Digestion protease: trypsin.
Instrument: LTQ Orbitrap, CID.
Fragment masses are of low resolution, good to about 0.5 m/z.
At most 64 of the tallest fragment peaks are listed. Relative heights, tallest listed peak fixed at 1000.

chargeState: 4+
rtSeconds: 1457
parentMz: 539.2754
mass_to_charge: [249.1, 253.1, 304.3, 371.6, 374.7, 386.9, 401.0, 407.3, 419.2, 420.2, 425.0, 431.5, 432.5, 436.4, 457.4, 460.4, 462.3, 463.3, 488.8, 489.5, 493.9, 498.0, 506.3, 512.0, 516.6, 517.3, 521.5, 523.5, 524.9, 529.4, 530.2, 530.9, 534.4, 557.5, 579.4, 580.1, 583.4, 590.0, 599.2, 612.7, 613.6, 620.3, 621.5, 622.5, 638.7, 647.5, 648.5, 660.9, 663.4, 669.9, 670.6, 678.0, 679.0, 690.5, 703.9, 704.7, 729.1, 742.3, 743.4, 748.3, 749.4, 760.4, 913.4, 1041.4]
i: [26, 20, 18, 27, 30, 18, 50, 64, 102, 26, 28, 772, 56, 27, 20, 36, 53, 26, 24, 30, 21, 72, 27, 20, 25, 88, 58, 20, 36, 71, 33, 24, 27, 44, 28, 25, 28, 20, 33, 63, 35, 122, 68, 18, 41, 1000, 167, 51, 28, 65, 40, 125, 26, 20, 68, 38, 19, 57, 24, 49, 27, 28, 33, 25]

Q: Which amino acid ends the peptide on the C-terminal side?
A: K, that is, lysine.

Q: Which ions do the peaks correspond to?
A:
407.3	y3 +PYK
506.3	y4 +V
620.3	y5 +N
748.3	y6 +K
431.5	y7^2+ +I
488.8	y8^2+ +D
557.5	y9^2+ +H
678.0	y11^2+ +IQ
419.2	b3 +RFD
534.4	b4 +D
663.4	b5 +E
913.4	b7 +HI
1041.4	b8 +Q
647.5	b10^2+ +HD
703.9	b11^2+ +I
517.3	b4-17
420.2	b3 isotope
749.4	y6 isotope

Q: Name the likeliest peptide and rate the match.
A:
1) RFDDEHIQHDIKNVPYK 99%

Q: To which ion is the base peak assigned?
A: What appears at m/z 647.5 is b10^2+, namely the first 10 residues (RFDDEHIQHD), charge 2+.

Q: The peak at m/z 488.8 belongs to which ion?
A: For m/z 488.8, the assignment is y8^2+: the last 8 residues (DIKNVPYK), charge 2+.

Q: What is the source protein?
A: Heat shock 70 kDa protein, mitochondrial, putative (Tb06.4F7.750, Q585X3), residues 100 to 116.